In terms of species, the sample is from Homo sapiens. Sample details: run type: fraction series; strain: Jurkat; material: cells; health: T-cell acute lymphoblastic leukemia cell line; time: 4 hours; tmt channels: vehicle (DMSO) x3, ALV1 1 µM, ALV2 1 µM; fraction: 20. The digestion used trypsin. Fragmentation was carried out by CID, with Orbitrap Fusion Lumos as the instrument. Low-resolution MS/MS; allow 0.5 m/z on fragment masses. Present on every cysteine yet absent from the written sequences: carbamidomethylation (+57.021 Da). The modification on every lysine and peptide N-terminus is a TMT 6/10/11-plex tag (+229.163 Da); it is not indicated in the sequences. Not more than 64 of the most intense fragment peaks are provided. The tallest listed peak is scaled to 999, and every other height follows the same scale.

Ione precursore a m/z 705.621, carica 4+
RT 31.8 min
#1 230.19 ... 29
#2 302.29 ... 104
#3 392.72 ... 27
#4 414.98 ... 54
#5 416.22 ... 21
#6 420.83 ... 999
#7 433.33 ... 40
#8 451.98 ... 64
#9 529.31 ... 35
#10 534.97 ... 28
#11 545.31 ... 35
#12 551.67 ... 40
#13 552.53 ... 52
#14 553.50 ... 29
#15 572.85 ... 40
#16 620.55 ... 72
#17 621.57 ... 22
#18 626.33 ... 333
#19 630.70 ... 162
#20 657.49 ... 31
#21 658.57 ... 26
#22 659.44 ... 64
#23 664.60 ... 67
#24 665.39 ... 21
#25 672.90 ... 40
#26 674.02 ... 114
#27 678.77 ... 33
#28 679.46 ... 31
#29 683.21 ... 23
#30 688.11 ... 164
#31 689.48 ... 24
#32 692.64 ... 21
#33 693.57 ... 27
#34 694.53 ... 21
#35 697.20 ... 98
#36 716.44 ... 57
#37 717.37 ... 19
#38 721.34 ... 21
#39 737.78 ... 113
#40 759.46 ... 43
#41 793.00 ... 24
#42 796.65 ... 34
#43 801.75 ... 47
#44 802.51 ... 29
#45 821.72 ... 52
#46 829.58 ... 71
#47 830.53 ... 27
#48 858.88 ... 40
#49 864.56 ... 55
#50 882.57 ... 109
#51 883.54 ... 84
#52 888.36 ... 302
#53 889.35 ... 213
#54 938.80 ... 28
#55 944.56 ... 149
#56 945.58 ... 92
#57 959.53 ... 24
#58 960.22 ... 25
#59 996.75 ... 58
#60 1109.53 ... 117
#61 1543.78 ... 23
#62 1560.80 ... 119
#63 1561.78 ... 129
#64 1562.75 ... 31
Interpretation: GEENGIDCNQVDKPSDR(me)GK
Est. probability: 90%
Other possibilities: none close
Formula: C108[13C]12H198N31[15N]3O41S; Backbone bonds with an ion: 12 of 18; Order not shown by the fragments: G1-E3, C8-N9, P14-D16, G18-K19
Fragment annotation: 626.33 = y12+++ | 688.11 = y8++ | 630.70 = y7++ | 944.56 = b7 | 1561.78 = b12 isotope | 1560.80 = b12 | 1109.53 = b16++ | 674.02 = b10++ | 737.78 = y9++ | 302.29 = y3++ | 945.58 = b7 isotope | 829.58 = b6 | 659.44 = b4 | 451.98 = y6++ | 716.44 = b5 | 801.75 = y10++ | 433.33 = y2 | 545.31 = b3 | 938.80 = y12++ | 830.53 = b6 isotope | 959.53 = b13++ | 1543.78 = b12-NH3 | 717.37 = b5 isotope